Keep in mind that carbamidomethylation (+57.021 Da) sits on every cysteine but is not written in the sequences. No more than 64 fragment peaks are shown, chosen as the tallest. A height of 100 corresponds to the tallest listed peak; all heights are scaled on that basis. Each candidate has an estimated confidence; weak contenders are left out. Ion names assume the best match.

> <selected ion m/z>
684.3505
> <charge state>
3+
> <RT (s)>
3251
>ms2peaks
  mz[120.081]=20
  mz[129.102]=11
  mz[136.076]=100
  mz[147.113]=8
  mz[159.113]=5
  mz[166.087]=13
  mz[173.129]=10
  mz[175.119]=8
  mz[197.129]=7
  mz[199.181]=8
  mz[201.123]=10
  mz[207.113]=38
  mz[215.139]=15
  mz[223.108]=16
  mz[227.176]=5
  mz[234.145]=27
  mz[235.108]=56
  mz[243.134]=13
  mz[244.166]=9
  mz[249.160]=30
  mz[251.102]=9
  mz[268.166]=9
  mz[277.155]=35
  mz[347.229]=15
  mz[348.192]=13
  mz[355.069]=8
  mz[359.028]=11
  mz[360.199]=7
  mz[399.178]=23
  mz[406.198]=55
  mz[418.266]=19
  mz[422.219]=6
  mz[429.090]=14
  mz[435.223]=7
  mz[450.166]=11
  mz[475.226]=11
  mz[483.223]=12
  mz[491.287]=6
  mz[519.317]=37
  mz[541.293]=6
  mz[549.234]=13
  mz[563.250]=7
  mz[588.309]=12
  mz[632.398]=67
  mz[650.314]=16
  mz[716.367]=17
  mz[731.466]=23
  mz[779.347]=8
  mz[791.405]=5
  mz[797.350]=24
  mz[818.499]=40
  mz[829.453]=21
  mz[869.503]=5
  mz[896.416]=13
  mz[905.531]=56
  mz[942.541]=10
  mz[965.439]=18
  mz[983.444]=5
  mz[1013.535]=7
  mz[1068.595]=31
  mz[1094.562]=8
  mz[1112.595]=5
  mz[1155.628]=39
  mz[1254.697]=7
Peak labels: y1-H2O 129.102, Imm-Y 136.076, y1 147.113, int(LT-H2O) 197.129, y4-NH3 2+ 201.123, a2 207.113, int(LT) 215.139, int(SY-CO) 223.108, y2 234.145, b2 235.108, int(SY) 251.102, y3 347.229, b3 348.192, y4 418.266, b4 435.223, int(SSQM(ox)) 450.166, y5 519.317, y6 632.398, b6 650.314, y7 731.466, b7 797.350, y8 818.499, b8 896.416, y9 905.531, b9-H2O 965.439, b9 983.444, y10 1068.595, y11 1155.628, y12 1254.697
Top hit: YAISSQM(ox)VSYSSVLTAISK (confidence 99%)
PTMs: oxidation on M7; Molecular formula: C90H147N21O31S; Monoisotopic mass: 2050.0293 Da; Precursor error: +0.2 ppm; Share of listed intensity explained: 63%; Bond coverage: 16 of 18; Source protein: Mediator of RNA polymerase II transcription subunit 24 (MED24, O75448); Protein positions: 66-84; Precursor neutral mass: 2050.030 Da

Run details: The material is from Homo sapiens. The peptides result from digestion with trypsin. Fragment ions were generated by HCD.